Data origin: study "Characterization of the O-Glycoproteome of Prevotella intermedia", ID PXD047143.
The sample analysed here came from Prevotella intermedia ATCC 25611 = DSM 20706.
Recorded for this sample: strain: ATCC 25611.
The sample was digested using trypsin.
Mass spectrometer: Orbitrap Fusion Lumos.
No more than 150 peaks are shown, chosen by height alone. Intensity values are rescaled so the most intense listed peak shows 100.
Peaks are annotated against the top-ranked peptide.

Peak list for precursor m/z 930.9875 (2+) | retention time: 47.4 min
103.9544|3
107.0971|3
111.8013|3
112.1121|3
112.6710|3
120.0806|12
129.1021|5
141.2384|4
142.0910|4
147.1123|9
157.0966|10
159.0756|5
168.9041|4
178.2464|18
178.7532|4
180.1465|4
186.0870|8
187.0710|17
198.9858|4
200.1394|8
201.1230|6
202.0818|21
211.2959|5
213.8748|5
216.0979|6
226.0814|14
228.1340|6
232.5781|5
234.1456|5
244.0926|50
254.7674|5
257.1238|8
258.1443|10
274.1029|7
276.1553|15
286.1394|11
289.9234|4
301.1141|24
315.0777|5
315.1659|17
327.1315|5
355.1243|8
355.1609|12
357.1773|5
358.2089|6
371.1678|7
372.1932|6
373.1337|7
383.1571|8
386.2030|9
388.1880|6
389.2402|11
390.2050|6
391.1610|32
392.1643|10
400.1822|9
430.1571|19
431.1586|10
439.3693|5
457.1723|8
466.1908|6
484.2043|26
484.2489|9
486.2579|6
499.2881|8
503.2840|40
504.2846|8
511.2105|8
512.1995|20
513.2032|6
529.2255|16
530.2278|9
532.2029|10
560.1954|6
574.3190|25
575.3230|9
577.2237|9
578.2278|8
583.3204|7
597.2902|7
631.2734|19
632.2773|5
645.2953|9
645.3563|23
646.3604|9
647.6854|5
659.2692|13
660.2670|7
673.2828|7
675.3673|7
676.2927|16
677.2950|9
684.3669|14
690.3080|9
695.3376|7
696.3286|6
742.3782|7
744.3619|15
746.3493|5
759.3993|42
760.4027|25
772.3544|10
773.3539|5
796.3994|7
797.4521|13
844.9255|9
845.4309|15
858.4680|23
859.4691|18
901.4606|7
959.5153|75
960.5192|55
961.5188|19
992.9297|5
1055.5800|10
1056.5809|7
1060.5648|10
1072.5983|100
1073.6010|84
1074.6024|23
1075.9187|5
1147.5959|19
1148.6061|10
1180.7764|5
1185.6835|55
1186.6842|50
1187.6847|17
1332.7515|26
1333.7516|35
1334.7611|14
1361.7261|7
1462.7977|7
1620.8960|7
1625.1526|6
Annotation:
  120.0806 Imm-F
  129.1021 a2
  147.1123 y1
  157.0966 b2
  159.0756 internal-GE-CO
  186.0870 internal-NA
  187.0710 internal-GE
  200.1394 internal-NI-CO
  201.1230 internal-TV
  216.0979 internal-EN-CO
  226.0814 internal-EN-H2O
  228.1340 internal-NI
  244.0926 internal-EN
  257.1238 internal-NAA
  258.1443 a3
  276.1553 y2
  286.1394 b3
  301.1141 internal-GEN
  315.1659 internal-TVN
  355.1243 internal-ENE-H2O
  357.1773 internal-NIE
  371.1678 internal-NAAN
  372.1932 internal-EFI-H2O
  373.1337 internal-ENE
  383.1571 b4-NH3
  386.2030 internal-TVNA
  389.2402 y3
  390.2050 internal-EFI
  391.1610 internal-NEF
  392.1643 internal-NEF isotope
  400.1822 b4
  430.1571 internal-GENE
  431.1586 internal-GENE isotope
  486.2579 y4-NH3
  503.2840 y4
  504.2846 y4 isotope
  511.2105 b5-H2O
  512.1995 b5-NH3
  513.2032 b5-NH3 isotope
  529.2255 b5
  530.2278 b5 isotope
  574.3190 y5
  575.3230 y5 isotope
  645.3563 y6
  646.3604 y6 isotope
  659.2692 b6-NH3
  660.2670 b6-NH3 isotope
  676.2927 b6
  677.2950 b6 isotope
  742.3782 y7-NH3
  759.3993 y7
  760.4027 y7 isotope
  772.3544 b7-NH3
  773.3539 b7-NH3 isotope
  858.4680 y8
  859.4691 y8 isotope
  959.5153 y9
  960.5192 y9 isotope
  961.5188 y9 2nd isotope
  1055.5800 y10-NH3
  1056.5809 y10-NH3 isotope
  1072.5983 y10
  1073.6010 y10 isotope
  1074.6024 y10 2nd isotope
  1185.6835 y11
  1186.6842 y11 isotope
  1187.6847 y11 2nd isotope
  1332.7515 y12
  1333.7516 y12 isotope
  1334.7611 y12 2nd isotope
Shortlist:
#1 VGENEFILTVNAANIEK (very strong)
Modified residues: none
Molecular formula: C82H133N21O28
Theoretical neutral mass: 1859.9629 Da
Mass error: -1.3 ppm
Backbone bonds with an ion: 15 of 16
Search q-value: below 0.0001
Species: Prevotella intermedia
Observed mass: 1859.960 Da